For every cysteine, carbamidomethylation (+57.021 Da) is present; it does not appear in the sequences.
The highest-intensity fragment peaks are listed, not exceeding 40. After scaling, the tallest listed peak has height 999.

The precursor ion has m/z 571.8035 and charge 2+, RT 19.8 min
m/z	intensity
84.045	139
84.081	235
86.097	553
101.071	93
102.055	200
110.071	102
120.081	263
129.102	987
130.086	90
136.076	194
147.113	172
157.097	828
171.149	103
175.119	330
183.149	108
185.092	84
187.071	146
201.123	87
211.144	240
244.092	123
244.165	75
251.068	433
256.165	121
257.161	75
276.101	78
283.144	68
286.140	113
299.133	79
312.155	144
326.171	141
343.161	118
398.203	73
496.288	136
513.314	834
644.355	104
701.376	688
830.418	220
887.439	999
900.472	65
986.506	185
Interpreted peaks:
84.045  imm(E-H2O)
86.097  imm(L/I)
101.071  imm(Q)
102.055  imm(E)
129.102  a2
157.097  b2
175.119  y1
183.149  internal-PL-CO
187.071  internal-GE
211.144  internal-PL
244.092  internal-GEG
256.165  b3
286.140  internal-VGE
343.161  internal-VGEG
496.288  y4-NH3
513.314  y4
644.355  y5
701.376  y6
830.418  y7
887.439  y8
986.506  y9
Potential peptides:
- GVVGEGMPLQR	firm, 99%
Formula: C48H83N15O15S | Theoretical neutral mass: 1141.5914 Da | Bond coverage: 7 of 10 | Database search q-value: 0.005

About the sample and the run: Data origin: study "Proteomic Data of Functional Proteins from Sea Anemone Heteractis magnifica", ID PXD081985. Conditions of this sample: organism: Heteractis magnifica; material: tentacle tissue. Digestion protease: trypsin. The peptide ions were fragmented by HCD; the mass spectrometer was Q Exactive.